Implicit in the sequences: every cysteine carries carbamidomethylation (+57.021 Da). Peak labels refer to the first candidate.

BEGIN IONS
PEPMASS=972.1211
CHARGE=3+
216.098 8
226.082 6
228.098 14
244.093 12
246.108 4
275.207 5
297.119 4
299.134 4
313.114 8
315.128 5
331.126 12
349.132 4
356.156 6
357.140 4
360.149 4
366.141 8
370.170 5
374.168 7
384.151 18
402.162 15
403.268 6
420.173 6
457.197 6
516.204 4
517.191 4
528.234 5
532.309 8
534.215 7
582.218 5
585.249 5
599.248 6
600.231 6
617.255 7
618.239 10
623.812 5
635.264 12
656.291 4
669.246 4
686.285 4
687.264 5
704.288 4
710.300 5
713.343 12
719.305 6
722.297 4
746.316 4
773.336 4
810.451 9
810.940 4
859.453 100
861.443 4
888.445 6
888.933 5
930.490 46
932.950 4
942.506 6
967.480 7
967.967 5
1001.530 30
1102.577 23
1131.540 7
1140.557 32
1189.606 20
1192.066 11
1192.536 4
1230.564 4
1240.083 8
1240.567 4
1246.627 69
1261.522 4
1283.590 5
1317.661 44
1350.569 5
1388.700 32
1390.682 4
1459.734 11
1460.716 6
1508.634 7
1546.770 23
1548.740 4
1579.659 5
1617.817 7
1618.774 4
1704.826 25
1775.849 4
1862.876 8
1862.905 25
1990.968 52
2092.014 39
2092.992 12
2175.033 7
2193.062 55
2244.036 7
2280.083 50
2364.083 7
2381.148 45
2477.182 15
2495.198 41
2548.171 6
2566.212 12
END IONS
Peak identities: 216.098 [internal NT], 228.098 [internal SSA-H2O], 244.093 [b3-H2O+], 246.108 [internal SSA], 275.207 [y2+], 331.126 [b4-H2O+], 349.132 [b4+], 360.149 [internal SSAN], 374.168 [internal SANT], 402.162 [b5-H2O+], 403.268 [y3+], 420.173 [b5+], 516.204 [b6-H2O+], 517.191 [b6-NH3+], 532.309 [y4+], 534.215 [b6+], 585.249 [internal PTEEQ], 617.255 [b7-H2O+], 618.239 [b7-NH3+], 623.812 [y12++], 635.264 [b7+], 704.288 [b8-H2O+], 713.343 [internal PTEEQK], 722.297 [b8+], 859.453 [y7+], 888.445 [y19++], 930.490 [y8+], 967.480 [y21++], 1001.530 [y9+], 1102.577 [y10+], 1131.540 [y25-H2O++], 1140.557 [y25++], 1189.606 [y11+], 1246.627 [y12+], 1317.661 [y13+], 1350.569 [b16-H2O+], 1388.700 [y14+], 1459.734 [y15+], 1508.634 [b18-H2O+], 1546.770 [y16+], 1579.659 [b19-H2O+], 1617.817 [y17+], 1704.826 [y18+], 1862.905 [y20+], 1990.968 [y22+], 2092.014 [y23+], 2175.033 [y24-H2O+], 2193.062 [y24+], 2280.083 [y25+], 2364.083 [y26-NH3+], 2381.148 [y26+], 2477.182 [y27-H2O+], 2495.198 [y27+], 2566.212 [y28+]
Hits: {"SSSSANTSTTGASASASAAAGSTAAPTEEQKK": "99%"}
Backbone bonds with an ion: 25 of 31
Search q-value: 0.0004
Residues the ladder does not order: P26-E28

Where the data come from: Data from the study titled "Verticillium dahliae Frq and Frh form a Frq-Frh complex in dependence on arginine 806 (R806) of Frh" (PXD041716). The sample comes from Verticillium dahliae JR2. The study tests whether the clock proteins Frq and Frh of the plant pathogenic fungus Verticillium dahliae form a complex, and whether this depends on arginine 806 of Frh. GFP pull-downs from strains expressing Frh-GFP or Frh(R806H)-GFP were compared with a wild-type control carrying free GFP, in three biological replicates. Sample details: strain: JR2; material: mycelium; medium: simulated xylem medium; time: 2 days; extract: GFP pull-down eluate. Protease: trypsin. The instrument used was Q Exactive HF. Multiply charged fragments may be listed at their singly charged m/z, since the data were charge-deconvoluted.